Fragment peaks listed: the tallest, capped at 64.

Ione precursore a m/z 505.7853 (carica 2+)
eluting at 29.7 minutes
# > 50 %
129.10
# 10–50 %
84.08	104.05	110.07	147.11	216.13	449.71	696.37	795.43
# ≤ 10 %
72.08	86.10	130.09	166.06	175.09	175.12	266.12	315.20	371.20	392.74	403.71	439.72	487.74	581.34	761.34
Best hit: SKVDTPHVK
Posterior probability: 99%
Next best: none
Mods: none; Precursor error: +0.4 ppm; Backbone bonds with an ion: 4 of 8; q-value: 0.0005; Stretches of unproven order: S1-K2, T5-V8
Ion assignments:
ion	m/z
y1-18	129.10
b2	216.13
immonium H	110.07
y7	795.43
immonium K-17	84.08
y1	147.11
y6	696.37
y1-17	130.09
y5	581.34
b3	315.20
immonium V	72.08

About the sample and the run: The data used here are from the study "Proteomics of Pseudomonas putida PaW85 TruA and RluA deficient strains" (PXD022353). This one is from Pseudomonas putida KT2440. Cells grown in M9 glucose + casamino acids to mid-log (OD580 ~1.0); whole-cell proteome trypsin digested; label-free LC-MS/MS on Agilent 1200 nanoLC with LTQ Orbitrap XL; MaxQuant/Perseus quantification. Conditions of this sample: strain: PaW85 (KT2440 isogenic); material: whole cells; genotype: rluA deletion; medium: M9 glucose + casamino acids; time: mid-log phase. Digestion: trypsin. Instrument: LTQ Orbitrap XL.